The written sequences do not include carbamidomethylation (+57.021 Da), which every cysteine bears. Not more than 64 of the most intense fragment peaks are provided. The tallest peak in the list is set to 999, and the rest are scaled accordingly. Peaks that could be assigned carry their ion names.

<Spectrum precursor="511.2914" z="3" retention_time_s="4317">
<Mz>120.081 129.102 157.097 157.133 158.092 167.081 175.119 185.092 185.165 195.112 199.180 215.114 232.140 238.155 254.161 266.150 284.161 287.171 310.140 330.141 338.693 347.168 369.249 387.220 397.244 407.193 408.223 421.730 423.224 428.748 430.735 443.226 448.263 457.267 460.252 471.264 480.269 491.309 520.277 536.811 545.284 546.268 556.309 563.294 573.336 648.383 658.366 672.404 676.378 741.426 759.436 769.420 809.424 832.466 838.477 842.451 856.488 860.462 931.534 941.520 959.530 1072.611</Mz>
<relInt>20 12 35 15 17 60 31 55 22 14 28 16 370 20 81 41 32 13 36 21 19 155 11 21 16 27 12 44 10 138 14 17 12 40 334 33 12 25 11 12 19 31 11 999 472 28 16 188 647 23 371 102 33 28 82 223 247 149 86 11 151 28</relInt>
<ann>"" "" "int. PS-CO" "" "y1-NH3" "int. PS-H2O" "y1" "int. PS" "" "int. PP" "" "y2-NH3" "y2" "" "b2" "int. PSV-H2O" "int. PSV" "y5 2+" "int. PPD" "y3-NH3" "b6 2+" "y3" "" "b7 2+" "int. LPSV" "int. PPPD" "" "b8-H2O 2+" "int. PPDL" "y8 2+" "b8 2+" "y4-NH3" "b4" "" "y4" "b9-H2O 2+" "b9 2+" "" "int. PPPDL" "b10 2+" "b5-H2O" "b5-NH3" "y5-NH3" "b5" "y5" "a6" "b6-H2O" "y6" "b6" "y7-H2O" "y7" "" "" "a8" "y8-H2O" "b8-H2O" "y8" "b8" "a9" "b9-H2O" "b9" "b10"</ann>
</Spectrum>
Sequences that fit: {"RPPPDLPSVLLDGR": "secure"}
Modified residues: none | Molecular formula: C68H114N20O20 | Theoretical neutral mass: 1530.8518 Da | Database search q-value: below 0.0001 | Protein's organism: Pisum sativum

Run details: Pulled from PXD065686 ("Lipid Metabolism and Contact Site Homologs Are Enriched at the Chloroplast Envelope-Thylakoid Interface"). Material from Lathyrus oleraceus was analysed. Sample conditions: material: chloroplast membrane fraction; extract: sucrose gradient membrane fraction, in-gel tryptic digest. Enzymatic digestion was performed using trypsin. MS used: Orbitrap Eclipse.